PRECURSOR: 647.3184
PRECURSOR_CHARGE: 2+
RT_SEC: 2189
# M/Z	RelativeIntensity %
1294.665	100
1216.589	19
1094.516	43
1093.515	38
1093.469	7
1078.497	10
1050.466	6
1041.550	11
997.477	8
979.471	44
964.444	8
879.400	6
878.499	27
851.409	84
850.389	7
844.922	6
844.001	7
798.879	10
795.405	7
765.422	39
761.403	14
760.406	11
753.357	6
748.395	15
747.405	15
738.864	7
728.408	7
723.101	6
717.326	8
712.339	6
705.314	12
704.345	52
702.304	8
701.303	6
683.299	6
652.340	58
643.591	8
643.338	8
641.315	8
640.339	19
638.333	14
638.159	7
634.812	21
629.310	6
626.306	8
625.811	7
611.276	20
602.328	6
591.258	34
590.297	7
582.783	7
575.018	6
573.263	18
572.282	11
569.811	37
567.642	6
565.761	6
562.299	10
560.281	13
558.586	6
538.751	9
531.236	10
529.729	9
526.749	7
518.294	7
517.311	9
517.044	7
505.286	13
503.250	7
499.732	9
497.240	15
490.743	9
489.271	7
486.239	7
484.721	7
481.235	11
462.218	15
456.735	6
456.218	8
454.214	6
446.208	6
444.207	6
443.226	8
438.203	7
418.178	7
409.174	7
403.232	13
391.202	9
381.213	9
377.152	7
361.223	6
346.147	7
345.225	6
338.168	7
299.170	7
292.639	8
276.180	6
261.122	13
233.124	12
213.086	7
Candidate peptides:
1) SINQFLEDAEK	99%
Precursor mass error: -2.0 ppm
Neutral mass: 1292.622 Da
Specificity: one end was not made by the enzyme
Order taken from the database: S1-I2, D8-K11
Ion assignments:
462.22  y4
591.26  y5
704.35  y6
851.41  y7
979.47  y8
1093.52  y9
443.23  b4
590.30  b5
444.21  y4-H2O
481.24  y8-H2O++
538.75  y9-NH3++
572.28  b5-H2O
573.26  b5-NH3
562.30  a5
1094.52  y9 iso1

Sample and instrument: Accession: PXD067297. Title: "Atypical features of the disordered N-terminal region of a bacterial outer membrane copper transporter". The sample under study is from Caulobacter vibrioides NA1000. Enzyme used for proteolysis: trypsin. Spectra from timsTOF Pro.